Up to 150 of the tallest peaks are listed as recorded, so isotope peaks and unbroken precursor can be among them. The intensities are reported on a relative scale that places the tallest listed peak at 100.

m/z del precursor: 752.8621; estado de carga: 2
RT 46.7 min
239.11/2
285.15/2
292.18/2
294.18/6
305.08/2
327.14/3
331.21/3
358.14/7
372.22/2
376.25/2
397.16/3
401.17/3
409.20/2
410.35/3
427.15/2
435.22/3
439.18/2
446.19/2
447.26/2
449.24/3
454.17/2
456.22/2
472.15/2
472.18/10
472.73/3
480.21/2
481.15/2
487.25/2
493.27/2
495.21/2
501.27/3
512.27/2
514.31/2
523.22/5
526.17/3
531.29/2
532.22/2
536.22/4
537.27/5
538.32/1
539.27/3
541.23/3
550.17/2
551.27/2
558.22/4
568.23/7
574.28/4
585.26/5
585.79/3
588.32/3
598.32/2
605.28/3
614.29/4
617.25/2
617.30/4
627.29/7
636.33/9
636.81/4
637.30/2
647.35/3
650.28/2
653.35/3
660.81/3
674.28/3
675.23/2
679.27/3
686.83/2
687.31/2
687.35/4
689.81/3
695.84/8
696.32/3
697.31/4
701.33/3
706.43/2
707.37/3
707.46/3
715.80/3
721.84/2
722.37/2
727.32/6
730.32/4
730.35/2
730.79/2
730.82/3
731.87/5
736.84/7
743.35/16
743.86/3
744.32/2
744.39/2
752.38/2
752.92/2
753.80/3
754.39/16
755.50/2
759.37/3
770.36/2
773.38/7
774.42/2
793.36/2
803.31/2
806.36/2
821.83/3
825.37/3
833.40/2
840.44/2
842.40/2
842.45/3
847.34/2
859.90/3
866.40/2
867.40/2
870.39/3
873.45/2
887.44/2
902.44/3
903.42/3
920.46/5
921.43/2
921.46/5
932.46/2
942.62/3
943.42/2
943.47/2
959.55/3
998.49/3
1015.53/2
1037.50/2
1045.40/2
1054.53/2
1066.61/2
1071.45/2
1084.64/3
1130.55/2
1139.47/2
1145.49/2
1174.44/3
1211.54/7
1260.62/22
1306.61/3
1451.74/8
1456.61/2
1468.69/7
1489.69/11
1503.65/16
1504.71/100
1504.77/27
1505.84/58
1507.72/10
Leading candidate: NENNIFHVQDFK
P(correct): 0.90
Alternatives: -
PTMs: none | Calculated mass: 1503.7106 Da | Error: -0.7 ppm | Matched intensity: 27% | Cleavages seen: 9 of 11 | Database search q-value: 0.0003 | Residues the ladder does not order: E2-N3, F11-K12
Annotated peaks:
294.18,y2
358.14,b3
409.20,y3
454.17,b4-H2O
472.18,b4
537.27,y4
568.23,b5-NH3
585.26,b5
636.33,y5
686.83,y11-H2O++
695.84,y11++
773.38,y6
902.44,y7-H2O
903.42,y7-NH3
920.46,y7
1015.53,y8-H2O
1130.55,y9-NH3
1211.54,b10
1504.71,prec

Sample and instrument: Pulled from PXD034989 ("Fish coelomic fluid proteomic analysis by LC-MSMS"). Cleaved with trypsin. Acquisition instrument: timsTOF Pro.